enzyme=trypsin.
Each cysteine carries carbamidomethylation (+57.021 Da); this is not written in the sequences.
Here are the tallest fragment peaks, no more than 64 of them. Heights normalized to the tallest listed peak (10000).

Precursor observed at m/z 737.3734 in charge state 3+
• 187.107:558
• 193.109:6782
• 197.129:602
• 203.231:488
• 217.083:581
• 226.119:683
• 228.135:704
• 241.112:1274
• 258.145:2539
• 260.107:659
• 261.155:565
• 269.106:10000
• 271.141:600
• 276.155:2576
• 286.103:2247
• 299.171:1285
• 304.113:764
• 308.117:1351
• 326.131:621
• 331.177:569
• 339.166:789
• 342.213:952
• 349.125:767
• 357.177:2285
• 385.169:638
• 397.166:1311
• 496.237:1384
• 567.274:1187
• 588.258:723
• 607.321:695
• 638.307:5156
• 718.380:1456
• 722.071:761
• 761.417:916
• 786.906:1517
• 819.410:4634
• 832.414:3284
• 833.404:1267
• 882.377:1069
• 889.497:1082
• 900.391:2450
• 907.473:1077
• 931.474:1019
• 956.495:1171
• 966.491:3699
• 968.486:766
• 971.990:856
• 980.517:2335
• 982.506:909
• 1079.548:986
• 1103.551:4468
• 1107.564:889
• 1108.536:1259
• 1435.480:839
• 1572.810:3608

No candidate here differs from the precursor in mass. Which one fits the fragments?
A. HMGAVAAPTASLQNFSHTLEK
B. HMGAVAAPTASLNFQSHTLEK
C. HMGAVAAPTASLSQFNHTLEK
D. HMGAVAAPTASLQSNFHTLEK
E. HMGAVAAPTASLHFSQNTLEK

Answer: E

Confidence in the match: 99%
Identified fragments: 269.106 (b2); 638.307 (b7); 819.410 (y7); 1103.551 (y9); 966.491 (y8); 1572.810 (y14); 276.155 (y2); 258.145 (y2-H2O); 357.177 (PTAS internal); 786.906 (y14^2+); 496.237 (b5); 308.117 (b3-H2O); 397.166 (b4); 299.171 (GAVA internal); 241.112 (a2); 567.274 (b6); 907.473 (y17^2+); 1107.564 (b12); 228.135 (GAV internal); 607.321 (PTASLH internal); 260.107 (MGA internal); 326.131 (b3)